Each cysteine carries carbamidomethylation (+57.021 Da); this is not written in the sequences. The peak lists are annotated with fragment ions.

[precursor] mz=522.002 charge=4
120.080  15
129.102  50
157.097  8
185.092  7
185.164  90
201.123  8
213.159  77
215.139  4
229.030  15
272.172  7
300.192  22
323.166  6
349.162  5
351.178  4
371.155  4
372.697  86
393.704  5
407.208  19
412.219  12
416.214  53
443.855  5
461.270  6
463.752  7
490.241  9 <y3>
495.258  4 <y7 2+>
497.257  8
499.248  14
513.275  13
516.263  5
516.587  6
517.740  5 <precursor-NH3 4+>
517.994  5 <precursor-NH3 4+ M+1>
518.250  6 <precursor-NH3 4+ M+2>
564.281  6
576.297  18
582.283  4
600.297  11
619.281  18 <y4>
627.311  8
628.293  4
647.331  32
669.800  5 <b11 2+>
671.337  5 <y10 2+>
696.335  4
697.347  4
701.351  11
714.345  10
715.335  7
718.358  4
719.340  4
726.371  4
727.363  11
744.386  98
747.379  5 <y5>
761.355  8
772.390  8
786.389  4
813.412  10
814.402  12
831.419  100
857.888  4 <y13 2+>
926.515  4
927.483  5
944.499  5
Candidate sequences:
1. KELDEEHSQELKEWRE, 0.90
Mods: none | Chemical formula: C89H137N25O33 | Calculated mass: 2083.9811 Da | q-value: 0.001 | Species: Homo sapiens | Order taken from the database: K1-L3, D4-E6, H7-Q9, E10-L11, W14-E16
Probable second peptide in the scan: VLSPADKTNV (2+, m/z 522.29): b2 213.159, b3 300.192, y4 461.270, y5 576.297, y7 744.386, y8 831.419, y9 944.499

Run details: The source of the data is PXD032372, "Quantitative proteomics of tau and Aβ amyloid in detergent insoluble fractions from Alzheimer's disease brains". The analysed material came from Homo sapiens. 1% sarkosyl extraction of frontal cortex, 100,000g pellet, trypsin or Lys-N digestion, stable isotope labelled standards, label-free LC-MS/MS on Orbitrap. Sample conditions: material: frontal cortex; clinical group: Alzheimer's disease. Proteins were proteolysed with Lys-N. Instrument: Orbitrap Eclipse (fragmentation by HCD).